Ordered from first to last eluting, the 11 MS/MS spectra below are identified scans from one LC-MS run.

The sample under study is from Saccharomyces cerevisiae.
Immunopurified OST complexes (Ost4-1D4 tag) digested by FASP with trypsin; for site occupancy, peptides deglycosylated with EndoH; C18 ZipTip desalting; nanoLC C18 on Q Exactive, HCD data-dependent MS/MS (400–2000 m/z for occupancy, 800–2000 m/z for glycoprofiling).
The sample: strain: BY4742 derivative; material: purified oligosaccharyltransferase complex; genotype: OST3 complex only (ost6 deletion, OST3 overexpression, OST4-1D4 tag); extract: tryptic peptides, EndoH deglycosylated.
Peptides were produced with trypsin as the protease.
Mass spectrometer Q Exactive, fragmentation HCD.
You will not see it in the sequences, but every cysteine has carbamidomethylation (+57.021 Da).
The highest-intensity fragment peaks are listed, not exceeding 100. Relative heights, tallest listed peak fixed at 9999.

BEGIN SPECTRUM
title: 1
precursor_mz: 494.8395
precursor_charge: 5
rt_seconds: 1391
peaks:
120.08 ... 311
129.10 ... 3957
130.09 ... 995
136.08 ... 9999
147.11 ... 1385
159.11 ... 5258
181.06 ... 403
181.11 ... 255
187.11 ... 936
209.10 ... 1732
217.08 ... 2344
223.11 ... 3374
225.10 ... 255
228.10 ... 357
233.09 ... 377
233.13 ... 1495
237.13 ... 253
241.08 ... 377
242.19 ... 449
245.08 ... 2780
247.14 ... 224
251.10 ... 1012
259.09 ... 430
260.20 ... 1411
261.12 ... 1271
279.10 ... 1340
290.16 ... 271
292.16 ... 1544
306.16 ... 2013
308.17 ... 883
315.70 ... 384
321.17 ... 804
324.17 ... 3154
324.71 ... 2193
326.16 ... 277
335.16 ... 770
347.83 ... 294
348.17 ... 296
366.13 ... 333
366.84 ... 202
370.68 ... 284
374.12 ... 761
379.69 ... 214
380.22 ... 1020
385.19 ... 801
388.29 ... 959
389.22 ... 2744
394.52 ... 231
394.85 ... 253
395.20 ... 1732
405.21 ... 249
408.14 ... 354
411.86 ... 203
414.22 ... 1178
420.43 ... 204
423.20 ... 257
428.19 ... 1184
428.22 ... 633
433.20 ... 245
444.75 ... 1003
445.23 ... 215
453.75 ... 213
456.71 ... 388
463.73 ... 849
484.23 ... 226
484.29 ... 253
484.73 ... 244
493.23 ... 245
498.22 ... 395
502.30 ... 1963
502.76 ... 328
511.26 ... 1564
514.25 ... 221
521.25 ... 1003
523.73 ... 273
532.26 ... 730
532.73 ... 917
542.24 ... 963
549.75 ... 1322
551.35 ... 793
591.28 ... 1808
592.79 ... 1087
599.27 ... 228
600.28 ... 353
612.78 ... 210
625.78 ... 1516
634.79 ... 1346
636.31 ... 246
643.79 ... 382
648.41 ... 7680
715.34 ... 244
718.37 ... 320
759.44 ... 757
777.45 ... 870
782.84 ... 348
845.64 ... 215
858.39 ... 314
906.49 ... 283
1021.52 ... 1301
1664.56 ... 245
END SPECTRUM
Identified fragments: {"136.08": "immonium Y", "648.41": "y5", "159.11": "a2", "129.10": "y1-H2O", "223.11": "internal-SY-CO", "324.17": "b3", "245.08": "internal-DE", "389.22": "internal-PYK", "217.08": "internal-DE-CO", "324.71": "y5^2+", "306.16": "b3-H2O", "502.30": "internal-PYKI", "591.28": "b12-H2O^2+", "209.10": "internal-HA", "395.20": "b4", "511.26": "y8^2+", "292.16": "internal-YK", "233.13": "internal-PY-CO", "260.20": "y2", "147.11": "y1", "634.79": "b13-H2O^2+", "279.10": "internal-YD", "549.75": "b11^2+", "1021.52": "y8", "261.12": "internal-PY", "592.79": "y9^2+", "380.22": "y6-H2O^2+", "251.10": "internal-SY", "444.75": "y7-H2O^2+", "521.25": "b10^2+", "130.09": "y1-NH3", "388.29": "y3", "187.11": "b2", "308.17": "internal-VHA", "777.45": "y6", "463.73": "b9^2+", "551.35": "y4", "374.12": "internal-DEE", "759.44": "y6-H2O", "428.22": "b8^2+", "242.19": "y2-H2O", "259.09": "internal-EE", "643.79": "b13^2+", "241.08": "internal-EE-H2O", "233.09": "internal-SY-H2O", "408.14": "internal-YDE", "600.28": "b12^2+", "782.84": "b15^2+", "366.13": "internal-SYD", "718.37": "b7", "348.17": "b10^3+ isotope", "347.83": "b10^3+", "906.49": "y7", "181.11": "internal-HA-CO", "225.10": "internal-HS", "237.13": "internal-VH", "636.31": "y10^2+", "433.20": "internal-HSHA", "715.34": "y12^2+", "445.23": "internal-HAVH", "453.75": "y7^2+", "366.84": "b11^3+"}
Matches:
- SVHAVHSHADGTSYDEEPYKIK (98%)

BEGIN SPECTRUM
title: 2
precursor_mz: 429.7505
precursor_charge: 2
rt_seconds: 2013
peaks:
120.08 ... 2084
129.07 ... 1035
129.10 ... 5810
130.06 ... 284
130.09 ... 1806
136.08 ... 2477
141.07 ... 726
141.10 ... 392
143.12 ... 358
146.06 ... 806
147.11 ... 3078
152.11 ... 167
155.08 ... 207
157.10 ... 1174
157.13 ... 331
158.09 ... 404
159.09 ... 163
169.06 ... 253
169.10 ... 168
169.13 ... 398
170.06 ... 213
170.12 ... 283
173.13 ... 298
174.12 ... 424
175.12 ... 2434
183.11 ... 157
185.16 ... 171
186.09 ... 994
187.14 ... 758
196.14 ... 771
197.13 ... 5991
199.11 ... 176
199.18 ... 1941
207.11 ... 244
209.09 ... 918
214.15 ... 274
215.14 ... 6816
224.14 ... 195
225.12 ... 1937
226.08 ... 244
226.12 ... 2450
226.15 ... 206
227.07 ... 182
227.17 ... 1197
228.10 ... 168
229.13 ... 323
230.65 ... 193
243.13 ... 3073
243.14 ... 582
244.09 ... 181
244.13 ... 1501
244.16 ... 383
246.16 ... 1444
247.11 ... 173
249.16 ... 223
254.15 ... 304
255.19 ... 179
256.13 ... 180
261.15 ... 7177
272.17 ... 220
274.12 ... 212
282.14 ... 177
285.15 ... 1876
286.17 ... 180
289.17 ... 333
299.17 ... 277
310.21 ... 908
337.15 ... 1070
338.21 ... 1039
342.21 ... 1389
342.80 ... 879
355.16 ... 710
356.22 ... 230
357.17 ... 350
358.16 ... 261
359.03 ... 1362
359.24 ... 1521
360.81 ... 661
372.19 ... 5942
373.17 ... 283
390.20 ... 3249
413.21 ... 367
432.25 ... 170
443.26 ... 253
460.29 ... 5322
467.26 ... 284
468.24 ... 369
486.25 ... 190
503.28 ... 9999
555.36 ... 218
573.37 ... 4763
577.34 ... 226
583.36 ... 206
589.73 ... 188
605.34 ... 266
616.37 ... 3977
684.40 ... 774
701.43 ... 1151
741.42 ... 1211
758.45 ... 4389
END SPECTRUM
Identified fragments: {"503.28": "y4", "261.15": "y2", "215.14": "a2", "372.19": "y3-H2O", "129.10": "y1-H2O", "616.37": "y5", "390.20": "y3", "147.11": "y1", "243.13": "b2", "199.18": "internal-LI-CO", "225.12": "b2-H2O", "130.09": "y1-NH3", "244.13": "y2-NH3", "227.17": "internal-LI", "338.21": "b3-H2O", "243.14": "y2-H2O", "357.17": "internal-LEN", "373.17": "y3-NH3", "226.08": "internal-EN-H2O", "356.22": "b3", "486.25": "y4-NH3", "244.09": "internal-EN"}
Matches:
- ELILENK (98%)
Looks chimeric with: VGQLTLAR (2+, m/z 429.26): b2 157.10, y1 175.12, y2 246.16, b3 285.15, y3 359.24, y4 460.29, y5 573.37, y6 701.43, y7 758.45

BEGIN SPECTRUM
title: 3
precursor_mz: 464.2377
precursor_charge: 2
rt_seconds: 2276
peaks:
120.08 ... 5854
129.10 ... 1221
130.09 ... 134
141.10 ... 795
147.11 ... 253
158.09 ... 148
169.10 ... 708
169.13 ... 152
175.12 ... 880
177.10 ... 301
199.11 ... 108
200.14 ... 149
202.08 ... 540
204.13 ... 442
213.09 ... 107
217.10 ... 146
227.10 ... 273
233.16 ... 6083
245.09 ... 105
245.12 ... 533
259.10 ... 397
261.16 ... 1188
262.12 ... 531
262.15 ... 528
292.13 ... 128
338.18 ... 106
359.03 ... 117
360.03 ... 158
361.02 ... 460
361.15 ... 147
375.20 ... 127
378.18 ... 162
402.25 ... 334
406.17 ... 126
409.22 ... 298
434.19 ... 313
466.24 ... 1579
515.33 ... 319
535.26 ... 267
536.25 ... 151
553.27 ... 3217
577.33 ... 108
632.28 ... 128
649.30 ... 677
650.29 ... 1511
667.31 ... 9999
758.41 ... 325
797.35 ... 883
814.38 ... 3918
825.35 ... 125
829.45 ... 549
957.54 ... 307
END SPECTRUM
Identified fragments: {"667.31": "y6", "233.16": "a2", "120.08": "immonium F", "814.38": "y7", "553.27": "y5", "466.24": "y4", "650.29": "y6-NH3", "261.16": "b2", "797.35": "y7-NH3", "175.12": "y1", "649.30": "b6-NH3", "202.08": "internal-NS", "245.12": "y2-NH3", "262.12": "internal-FN", "262.15": "y2", "259.10": "internal-NSG", "409.22": "y3", "535.26": "y5-H2O", "536.25": "y5-NH3", "158.09": "y1-NH3", "292.13": "internal-SGF", "375.20": "b3", "406.17": "internal-FNSG"}
Matches:
- IFNSGFSR (99%)

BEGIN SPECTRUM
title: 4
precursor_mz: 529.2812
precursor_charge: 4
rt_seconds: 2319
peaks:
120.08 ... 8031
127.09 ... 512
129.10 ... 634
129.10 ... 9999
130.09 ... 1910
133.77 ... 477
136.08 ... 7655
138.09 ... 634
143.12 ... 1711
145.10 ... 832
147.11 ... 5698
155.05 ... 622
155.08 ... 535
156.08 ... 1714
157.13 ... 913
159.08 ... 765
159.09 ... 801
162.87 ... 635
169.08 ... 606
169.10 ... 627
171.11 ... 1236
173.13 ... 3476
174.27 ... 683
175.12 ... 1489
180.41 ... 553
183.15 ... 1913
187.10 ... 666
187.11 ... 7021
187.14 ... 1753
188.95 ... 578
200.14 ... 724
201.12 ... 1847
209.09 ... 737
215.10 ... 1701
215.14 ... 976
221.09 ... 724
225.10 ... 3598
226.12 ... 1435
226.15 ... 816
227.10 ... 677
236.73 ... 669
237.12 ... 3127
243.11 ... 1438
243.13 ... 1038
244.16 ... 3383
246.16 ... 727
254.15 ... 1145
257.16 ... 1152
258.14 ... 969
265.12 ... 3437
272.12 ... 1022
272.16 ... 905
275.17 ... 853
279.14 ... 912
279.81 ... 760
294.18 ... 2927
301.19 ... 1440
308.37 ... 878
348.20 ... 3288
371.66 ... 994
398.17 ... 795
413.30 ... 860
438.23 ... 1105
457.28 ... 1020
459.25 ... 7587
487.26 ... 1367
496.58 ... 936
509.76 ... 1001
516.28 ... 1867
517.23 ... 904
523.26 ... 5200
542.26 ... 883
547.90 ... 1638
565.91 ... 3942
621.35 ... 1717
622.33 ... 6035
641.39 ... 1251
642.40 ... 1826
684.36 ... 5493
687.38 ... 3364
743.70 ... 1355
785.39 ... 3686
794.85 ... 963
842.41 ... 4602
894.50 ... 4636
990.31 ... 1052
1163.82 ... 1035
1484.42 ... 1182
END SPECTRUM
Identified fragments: {"129.10": "y1-H2O", "459.25": "y4", "147.11": "y1", "684.36": "y6", "894.50": "y8", "173.13": "a2", "348.20": "internal-PLH", "130.09": "y1-NH3", "516.28": "y9^2+", "201.12": "b2", "621.35": "y11^2+", "257.16": "y2-H2O", "371.66": "b7-H2O^2+", "258.14": "y2-NH3", "275.17": "y2", "138.09": "y2^2+"}
Matches:
- ISHSM(ox)TSLPLHPLPQPSQK (90%)

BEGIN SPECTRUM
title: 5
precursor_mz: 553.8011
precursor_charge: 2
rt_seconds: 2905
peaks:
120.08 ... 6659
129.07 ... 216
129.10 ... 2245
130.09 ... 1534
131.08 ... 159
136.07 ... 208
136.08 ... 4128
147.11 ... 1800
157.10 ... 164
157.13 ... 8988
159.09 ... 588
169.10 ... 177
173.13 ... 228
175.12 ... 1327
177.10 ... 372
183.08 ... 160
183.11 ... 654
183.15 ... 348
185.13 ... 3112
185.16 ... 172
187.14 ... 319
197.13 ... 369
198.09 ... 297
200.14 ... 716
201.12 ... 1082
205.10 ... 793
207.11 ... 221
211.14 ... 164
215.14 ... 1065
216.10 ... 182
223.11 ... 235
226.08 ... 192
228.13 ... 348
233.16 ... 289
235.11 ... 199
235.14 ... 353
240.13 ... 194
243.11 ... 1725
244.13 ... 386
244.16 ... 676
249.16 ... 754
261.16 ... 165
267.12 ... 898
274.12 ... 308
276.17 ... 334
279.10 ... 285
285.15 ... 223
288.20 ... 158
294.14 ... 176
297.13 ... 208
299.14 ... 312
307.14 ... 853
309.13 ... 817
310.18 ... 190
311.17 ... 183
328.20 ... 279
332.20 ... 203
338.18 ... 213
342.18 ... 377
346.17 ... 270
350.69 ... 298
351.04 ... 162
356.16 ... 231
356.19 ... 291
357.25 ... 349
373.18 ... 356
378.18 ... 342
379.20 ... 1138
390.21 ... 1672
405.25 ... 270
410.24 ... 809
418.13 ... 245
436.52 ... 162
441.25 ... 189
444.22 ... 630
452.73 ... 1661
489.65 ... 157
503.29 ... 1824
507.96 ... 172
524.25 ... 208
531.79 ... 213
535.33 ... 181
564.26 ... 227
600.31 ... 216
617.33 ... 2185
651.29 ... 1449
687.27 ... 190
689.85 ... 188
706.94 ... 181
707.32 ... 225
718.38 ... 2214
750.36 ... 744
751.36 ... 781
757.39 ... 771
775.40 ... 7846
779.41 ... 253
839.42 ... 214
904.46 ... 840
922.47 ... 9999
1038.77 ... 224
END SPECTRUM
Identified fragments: {"922.47": "y8", "157.13": "a2", "775.40": "y7", "120.08": "immonium F", "185.13": "b2", "718.38": "y6", "617.33": "y5", "503.29": "y4", "390.21": "y3", "452.73": "y8-H2O^2+", "175.12": "y1", "379.20": "y7-H2O^2+", "904.46": "y8-H2O", "205.10": "internal-FG", "757.39": "y7-H2O", "200.14": "internal-NL-CO", "342.18": "internal-NLN", "177.10": "internal-FG-CO", "373.18": "y3-NH3", "228.13": "internal-NL", "276.17": "y2", "350.69": "y6-H2O^2+", "198.09": "internal-TN-H2O", "233.16": "internal-IF-CO", "600.31": "y5-NH3", "332.20": "b3", "216.10": "internal-TN", "261.16": "internal-IF"}
Matches:
- AIFGTNLNTR (99%)

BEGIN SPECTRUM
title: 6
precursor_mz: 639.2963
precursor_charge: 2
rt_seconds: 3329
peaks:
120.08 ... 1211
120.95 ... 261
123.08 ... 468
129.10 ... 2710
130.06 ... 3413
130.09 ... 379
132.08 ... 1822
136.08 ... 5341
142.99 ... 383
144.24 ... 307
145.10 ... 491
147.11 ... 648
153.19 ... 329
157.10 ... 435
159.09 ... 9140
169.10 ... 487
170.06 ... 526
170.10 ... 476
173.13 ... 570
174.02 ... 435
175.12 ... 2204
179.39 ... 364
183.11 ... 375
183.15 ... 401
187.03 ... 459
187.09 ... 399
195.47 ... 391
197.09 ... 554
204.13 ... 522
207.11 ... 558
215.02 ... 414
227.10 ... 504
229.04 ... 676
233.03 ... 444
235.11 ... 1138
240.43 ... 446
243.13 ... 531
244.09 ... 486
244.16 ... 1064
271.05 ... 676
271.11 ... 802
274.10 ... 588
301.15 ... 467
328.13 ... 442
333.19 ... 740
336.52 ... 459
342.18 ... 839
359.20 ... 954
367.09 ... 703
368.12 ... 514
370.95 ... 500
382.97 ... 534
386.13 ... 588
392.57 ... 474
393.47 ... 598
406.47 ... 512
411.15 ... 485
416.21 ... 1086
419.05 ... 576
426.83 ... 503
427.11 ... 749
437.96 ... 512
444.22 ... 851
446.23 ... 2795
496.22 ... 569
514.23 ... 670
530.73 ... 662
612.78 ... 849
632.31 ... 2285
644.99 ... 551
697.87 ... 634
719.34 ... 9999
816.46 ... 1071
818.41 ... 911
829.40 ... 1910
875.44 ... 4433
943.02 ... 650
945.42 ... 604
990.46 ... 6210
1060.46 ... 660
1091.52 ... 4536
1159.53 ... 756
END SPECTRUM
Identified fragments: {"719.34": "y6", "159.09": "immonium W", "990.46": "y9", "1091.52": "y10", "875.44": "y8", "446.23": "y4", "129.10": "internal-GV-CO", "632.31": "y5", "175.12": "y1", "359.20": "y3", "818.41": "y7", "342.18": "y3-NH3", "274.10": "internal-TDG", "157.10": "internal-GV"}
Matches:
- WTDGVSWSPSR (90%)

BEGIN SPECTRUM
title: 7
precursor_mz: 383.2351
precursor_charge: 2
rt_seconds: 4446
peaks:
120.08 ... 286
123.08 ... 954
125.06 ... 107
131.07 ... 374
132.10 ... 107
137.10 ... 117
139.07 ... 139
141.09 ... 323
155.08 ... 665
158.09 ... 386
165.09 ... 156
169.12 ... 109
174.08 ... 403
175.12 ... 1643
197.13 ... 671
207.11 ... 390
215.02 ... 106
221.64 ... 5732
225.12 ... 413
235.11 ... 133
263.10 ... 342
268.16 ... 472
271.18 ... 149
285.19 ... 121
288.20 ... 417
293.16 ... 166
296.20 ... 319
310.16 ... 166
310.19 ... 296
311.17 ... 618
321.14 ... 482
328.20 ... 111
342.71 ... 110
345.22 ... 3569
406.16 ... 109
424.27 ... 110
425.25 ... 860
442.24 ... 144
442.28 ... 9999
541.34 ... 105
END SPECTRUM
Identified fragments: {"442.28": "y4", "221.64": "y4^2+", "345.22": "y3", "175.12": "y1", "425.25": "y4-NH3", "197.13": "a2", "155.08": "internal-PG", "268.16": "internal-PGL", "288.20": "y2", "225.12": "b2", "207.11": "b2-H2O", "158.09": "y1-NH3", "296.20": "a3", "271.18": "y5^2+", "328.20": "y3-NH3", "424.27": "y4-H2O", "541.34": "y5"}
Matches:
- (pyro)-QLVPGLR (99%)

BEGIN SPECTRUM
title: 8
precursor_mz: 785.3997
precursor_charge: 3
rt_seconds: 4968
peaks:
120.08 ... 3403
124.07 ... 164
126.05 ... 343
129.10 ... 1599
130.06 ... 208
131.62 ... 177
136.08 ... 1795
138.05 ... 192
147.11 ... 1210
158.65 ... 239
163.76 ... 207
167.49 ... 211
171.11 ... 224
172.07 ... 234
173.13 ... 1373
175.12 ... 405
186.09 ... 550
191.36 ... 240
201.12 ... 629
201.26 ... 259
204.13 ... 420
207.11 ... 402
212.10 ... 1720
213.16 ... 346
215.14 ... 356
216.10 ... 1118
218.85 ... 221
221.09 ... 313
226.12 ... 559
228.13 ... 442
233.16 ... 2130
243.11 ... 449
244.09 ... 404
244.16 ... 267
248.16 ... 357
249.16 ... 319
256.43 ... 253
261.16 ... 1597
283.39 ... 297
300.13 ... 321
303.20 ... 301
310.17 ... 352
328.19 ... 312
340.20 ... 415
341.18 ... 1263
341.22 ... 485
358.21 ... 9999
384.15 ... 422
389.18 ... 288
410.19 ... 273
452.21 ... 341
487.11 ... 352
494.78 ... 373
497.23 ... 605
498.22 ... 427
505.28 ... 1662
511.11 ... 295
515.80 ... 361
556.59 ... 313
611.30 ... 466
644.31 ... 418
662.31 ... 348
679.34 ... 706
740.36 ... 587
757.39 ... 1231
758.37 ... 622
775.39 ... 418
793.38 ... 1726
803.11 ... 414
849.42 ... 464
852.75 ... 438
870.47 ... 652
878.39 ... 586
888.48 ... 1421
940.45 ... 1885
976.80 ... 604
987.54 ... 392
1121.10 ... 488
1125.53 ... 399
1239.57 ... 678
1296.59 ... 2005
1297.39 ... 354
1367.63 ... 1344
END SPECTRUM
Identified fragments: {"358.21": "y3", "120.08": "immonium F", "233.16": "a2", "1296.59": "y13", "940.45": "y8", "793.38": "y7", "212.10": "internal-PN", "505.28": "y4", "129.10": "y1-H2O", "261.16": "b2", "888.48": "b8", "1367.63": "y14", "341.18": "y3-NH3", "757.39": "b7-H2O", "147.11": "y1", "216.10": "internal-NE-CO", "679.34": "y6", "1239.57": "y12", "870.47": "b8-H2O", "758.37": "b7-NH3", "186.09": "internal-GQ", "341.22": "internal-LVAG", "243.11": "internal-GGQ", "228.13": "internal-IN", "644.31": "b6-H2O", "775.39": "b7", "340.20": "y3-H2O", "244.09": "internal-NE", "1125.53": "y10", "987.54": "b9", "215.14": "internal-TL", "662.31": "b6", "213.16": "internal-LV", "300.13": "internal-GGGQ", "172.07": "internal-GGG", "171.11": "internal-VA"}
Matches:
- FINEGTLLVAGGGGQFNSSFPNK (99%)

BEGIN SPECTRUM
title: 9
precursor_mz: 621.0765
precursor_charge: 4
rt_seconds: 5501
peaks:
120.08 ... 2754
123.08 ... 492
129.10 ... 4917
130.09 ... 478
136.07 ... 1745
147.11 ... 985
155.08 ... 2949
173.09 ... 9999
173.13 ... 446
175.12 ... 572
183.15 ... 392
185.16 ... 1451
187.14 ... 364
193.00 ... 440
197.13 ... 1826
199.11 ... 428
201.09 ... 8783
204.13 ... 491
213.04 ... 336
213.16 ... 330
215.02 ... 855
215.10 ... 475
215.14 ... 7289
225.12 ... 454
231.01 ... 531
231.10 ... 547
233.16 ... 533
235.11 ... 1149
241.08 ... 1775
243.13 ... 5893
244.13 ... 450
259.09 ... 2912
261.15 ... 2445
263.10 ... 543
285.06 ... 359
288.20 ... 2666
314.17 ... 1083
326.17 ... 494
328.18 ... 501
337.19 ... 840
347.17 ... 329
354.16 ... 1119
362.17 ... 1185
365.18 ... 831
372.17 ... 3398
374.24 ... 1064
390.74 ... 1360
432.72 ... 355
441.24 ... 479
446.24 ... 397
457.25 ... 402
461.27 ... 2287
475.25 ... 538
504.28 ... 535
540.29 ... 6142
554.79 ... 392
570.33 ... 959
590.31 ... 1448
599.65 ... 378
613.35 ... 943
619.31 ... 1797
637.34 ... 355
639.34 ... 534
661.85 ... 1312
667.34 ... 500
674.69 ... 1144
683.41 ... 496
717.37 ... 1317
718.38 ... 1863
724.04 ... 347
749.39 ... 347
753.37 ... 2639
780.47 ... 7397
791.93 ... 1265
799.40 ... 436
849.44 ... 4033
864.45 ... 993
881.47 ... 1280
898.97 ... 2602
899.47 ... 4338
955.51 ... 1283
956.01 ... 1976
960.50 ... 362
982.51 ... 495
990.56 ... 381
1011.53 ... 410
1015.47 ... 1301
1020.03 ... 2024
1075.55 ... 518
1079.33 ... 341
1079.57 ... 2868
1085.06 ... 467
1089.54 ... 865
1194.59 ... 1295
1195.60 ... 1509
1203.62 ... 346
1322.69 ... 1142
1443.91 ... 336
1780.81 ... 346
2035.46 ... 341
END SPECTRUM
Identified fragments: {"173.09": "a2", "201.09": "b2", "215.14": "internal-EL-CO", "540.29": "y10^2+", "243.13": "internal-EL", "129.10": "y1-H2O", "899.47": "y16^2+ isotope", "849.44": "y15^2+", "372.17": "internal-ELE", "259.09": "internal-EE", "1079.57": "y10", "120.08": "immonium F", "753.37": "y7", "898.97": "y16^2+", "261.15": "y3", "461.27": "y5", "1020.03": "y18^2+", "956.01": "y17^2+ isotope", "619.31": "internal-PTKYE", "241.08": "internal-EE-H2O", "136.07": "immonium Y", "1195.60": "y11 isotope", "185.16": "internal-IV-CO", "590.31": "y6", "661.85": "y12^2+", "1194.59": "y11", "955.51": "y17^2+", "881.47": "y8", "791.93": "y14^2+", "362.17": "internal-VDF", "235.11": "internal-DF-CO", "1322.69": "y12", "354.16": "internal-ELE-H2O", "314.17": "b3", "374.24": "y4", "147.11": "y1", "231.10": "internal-EE-CO", "263.10": "internal-DF", "475.25": "internal-IVDF", "504.28": "internal-DFLK", "1075.55": "y19-H2O^2+", "328.18": "internal-IVD", "982.51": "y9", "204.13": "y2", "441.24": "y8^2+", "130.09": "y1-NH3", "215.10": "internal-VD", "225.12": "internal-EL-H2O", "244.13": "y3-NH3", "199.11": "internal-PT", "599.65": "y16^3+", "637.34": "y17^3+", "432.72": "y8-NH3^2+", "213.16": "internal-IV"}
Matches:
- AELEEIVDFLKDPTKYESLGGK (99%)

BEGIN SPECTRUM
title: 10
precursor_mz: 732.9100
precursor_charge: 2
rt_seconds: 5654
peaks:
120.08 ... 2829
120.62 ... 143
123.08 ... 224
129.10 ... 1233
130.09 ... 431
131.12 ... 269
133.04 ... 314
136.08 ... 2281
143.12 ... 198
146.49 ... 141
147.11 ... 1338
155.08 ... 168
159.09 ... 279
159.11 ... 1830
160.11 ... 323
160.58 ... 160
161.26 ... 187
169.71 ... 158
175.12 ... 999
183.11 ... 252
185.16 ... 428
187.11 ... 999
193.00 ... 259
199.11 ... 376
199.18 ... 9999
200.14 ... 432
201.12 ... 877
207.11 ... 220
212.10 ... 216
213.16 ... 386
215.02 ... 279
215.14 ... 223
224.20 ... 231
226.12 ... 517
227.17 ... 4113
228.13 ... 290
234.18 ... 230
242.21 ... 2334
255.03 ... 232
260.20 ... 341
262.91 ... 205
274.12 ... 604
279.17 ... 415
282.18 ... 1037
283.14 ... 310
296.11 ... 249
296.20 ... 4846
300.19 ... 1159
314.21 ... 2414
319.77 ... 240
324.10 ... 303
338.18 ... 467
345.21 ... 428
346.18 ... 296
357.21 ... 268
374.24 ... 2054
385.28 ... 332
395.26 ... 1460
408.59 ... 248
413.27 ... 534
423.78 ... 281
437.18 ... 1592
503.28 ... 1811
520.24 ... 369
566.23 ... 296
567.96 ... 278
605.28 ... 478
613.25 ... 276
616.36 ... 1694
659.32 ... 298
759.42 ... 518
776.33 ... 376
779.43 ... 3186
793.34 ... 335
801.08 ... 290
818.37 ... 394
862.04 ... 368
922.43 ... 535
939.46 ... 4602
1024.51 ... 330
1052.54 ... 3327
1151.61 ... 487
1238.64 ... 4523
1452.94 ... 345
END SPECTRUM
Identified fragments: {"199.18": "a2", "296.20": "b3-H2O", "939.46": "y7", "1238.64": "y10", "227.17": "b2", "1052.54": "y8", "779.43": "y6", "314.21": "b3", "136.08": "immonium Y", "374.24": "y3", "159.11": "internal-SV-CO", "503.28": "y4", "616.36": "y5", "437.18": "internal-LCY", "395.26": "b4-H2O", "147.11": "y1", "129.10": "y1-H2O", "300.19": "internal-ISV", "282.18": "internal-ISV-H2O", "187.11": "internal-SV", "201.12": "internal-IS", "274.12": "internal-LC", "922.43": "y7-NH3", "413.27": "b4", "1151.61": "y9", "200.14": "internal-NL-CO", "130.09": "y1-NH3", "185.16": "internal-VL-CO", "213.16": "internal-VL", "520.24": "internal-YLEN", "260.20": "y2", "385.28": "a4", "133.04": "immonium C(cam)", "324.10": "internal-CY", "566.23": "internal-CYLE", "228.13": "internal-NL", "357.21": "y3-NH3", "183.11": "internal-IS-H2O", "296.11": "internal-CY-CO"}
Matches:
- LISVLCYLENLK (99%)

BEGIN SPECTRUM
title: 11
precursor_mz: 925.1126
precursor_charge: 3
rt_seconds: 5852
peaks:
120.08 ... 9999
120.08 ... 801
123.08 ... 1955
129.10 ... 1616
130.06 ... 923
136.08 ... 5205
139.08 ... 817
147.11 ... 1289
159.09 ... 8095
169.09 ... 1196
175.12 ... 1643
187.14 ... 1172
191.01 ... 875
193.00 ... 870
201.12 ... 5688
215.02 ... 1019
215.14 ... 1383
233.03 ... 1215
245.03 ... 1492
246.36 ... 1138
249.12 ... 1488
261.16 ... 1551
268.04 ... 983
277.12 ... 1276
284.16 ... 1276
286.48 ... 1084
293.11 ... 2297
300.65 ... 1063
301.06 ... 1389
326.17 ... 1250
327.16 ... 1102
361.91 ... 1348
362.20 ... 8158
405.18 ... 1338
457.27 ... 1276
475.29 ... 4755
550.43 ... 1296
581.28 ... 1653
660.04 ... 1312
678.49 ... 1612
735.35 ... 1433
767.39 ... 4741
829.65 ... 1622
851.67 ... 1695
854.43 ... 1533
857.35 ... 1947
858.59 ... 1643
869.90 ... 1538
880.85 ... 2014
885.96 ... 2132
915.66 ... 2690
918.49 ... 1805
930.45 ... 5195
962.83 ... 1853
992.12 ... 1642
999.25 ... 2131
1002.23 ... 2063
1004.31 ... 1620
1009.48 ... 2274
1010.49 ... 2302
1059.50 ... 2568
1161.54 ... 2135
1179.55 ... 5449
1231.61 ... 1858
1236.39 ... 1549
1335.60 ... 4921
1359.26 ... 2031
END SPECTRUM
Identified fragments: {"120.08": "immonium F", "362.20": "y3", "159.09": "immonium W", "201.12": "a2", "1179.55": "b10-H2O", "136.08": "immonium Y", "930.45": "y7", "1335.60": "y10", "475.29": "y4", "767.39": "y6", "1059.50": "y8", "1010.49": "b8 isotope", "293.11": "internal-EY", "1009.48": "b8", "129.10": "y1-H2O", "261.16": "y2", "249.12": "internal-FE-CO", "215.14": "internal-TI", "405.18": "internal-QFE", "147.11": "y1", "277.12": "internal-FE", "457.27": "y4-H2O", "187.14": "internal-TI-CO"}
Matches:
- DIWLSHWASTIQFEEYYELTNK (90%)